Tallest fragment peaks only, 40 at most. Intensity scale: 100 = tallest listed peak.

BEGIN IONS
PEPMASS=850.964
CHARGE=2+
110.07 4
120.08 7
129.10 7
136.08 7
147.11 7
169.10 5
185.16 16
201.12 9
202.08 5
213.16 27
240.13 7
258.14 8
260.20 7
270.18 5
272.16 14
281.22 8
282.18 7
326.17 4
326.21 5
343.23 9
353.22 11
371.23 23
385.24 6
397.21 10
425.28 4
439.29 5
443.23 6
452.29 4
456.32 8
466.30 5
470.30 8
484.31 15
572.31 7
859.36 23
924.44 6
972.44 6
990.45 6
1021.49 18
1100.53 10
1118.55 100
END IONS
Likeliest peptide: VLVTGLPPSGSW[Trp->Kynurenin]QDLK, probability 0.35
Observed mass: 1699.913 Da
Explained peaks: 129.10: y1-18, 147.11: y1, 185.16: a2, 201.12: internal-VT, 213.16: b2, 240.13: internal-VTG-18, 258.14: internal-VTG, 260.20: y2, 272.16: internal-TGL, 371.23: internal-LVTG, 452.29: b5-18, 470.30: b5, 924.44: y8, 1021.49: y9, 1100.53: y10-18, 1118.55: y10

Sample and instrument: Organisms in this study: Spodoptera frugiperda and Trichoplusia ni. Experimental condition: strain: Sf21; material: cells; extract: tryptic peptides, high pH reversed-phase prefractionated; method: MaxQuant Andromeda peak list, HCD FTMS. Digestion was done with trypsin. The peak lists were processed by MaxQuant, which moves fragments of known charge to their 1+ m/z.